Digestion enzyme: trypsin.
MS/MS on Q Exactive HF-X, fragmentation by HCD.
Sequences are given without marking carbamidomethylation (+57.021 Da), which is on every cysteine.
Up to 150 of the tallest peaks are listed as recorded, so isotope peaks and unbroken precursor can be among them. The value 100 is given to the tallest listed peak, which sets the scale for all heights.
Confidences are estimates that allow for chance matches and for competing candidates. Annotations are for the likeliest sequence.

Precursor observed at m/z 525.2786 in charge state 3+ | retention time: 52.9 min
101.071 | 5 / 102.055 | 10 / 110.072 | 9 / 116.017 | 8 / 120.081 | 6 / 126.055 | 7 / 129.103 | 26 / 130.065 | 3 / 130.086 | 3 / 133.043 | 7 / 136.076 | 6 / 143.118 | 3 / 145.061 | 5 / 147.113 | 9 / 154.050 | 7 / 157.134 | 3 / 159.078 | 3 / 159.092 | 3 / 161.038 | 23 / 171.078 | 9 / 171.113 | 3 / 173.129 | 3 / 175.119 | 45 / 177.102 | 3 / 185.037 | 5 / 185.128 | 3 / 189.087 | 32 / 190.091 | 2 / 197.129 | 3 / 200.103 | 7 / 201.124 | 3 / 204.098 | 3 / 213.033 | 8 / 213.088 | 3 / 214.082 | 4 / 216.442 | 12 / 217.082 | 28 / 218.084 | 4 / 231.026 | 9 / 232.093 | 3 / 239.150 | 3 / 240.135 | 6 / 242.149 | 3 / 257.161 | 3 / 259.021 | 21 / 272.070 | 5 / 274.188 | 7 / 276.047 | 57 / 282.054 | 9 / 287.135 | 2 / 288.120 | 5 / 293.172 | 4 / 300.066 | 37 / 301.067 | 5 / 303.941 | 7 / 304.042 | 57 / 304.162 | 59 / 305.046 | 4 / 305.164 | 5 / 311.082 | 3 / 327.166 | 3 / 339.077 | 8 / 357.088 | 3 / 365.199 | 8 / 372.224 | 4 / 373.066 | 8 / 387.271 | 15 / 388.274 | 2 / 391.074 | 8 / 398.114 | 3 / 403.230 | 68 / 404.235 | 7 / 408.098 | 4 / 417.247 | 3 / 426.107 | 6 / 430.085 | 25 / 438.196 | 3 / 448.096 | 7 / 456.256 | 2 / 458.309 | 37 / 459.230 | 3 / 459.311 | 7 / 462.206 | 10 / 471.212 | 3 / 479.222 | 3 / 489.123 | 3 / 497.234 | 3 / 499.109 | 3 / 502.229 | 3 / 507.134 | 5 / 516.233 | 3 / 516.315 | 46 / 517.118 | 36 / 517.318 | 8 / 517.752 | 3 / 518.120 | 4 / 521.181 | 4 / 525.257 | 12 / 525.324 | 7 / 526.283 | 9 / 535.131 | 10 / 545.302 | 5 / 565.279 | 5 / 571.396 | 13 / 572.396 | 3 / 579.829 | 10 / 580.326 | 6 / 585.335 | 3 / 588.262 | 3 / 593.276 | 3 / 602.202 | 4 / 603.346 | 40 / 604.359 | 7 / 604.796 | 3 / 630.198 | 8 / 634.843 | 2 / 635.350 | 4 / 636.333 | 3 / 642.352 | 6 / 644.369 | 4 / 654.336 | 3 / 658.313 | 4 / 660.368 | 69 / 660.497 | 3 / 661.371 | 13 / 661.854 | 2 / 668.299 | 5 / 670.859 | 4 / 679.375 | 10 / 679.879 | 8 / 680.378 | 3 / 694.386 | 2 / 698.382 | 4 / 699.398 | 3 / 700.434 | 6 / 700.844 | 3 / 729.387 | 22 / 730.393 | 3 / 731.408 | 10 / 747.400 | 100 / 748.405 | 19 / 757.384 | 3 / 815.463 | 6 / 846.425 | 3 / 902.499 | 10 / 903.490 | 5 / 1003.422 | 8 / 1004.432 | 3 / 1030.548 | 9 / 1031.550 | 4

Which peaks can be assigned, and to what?
101.071 -> Q immonium, 102.055 -> E immonium, 175.119 -> y1, 189.087 -> a2, 190.091 -> a2 13C, 217.082 -> b2, 218.084 -> b2 13C, 257.161 -> y2-NH3, 274.188 -> y2, 288.120 -> b3, 387.271 -> y3, 388.274 -> y3 13C, 458.309 -> y4, 459.311 -> y4 13C, 571.396 -> y5, 572.396 -> y5 13C, 579.829 -> y10++, 580.326 -> y10++ 13C, 635.350 -> y11-NH3++, 670.859 -> y12-NH3++, 679.375 -> y12++, 679.879 -> y12++ 13C, 680.378 -> y12++ 13C2, 700.434 -> y6, 815.463 -> y7, 902.499 -> y8, 1030.548 -> y9, 1031.550 -> y9 13C

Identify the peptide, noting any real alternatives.
SEAQKQSDELALVR
Confidence in the match: very strong, 99%

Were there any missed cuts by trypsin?
1 missed: after K5.

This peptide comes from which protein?
Ribosome-binding protein 1 (Rrbp1, Q99PL5), residues 1441 to 1454.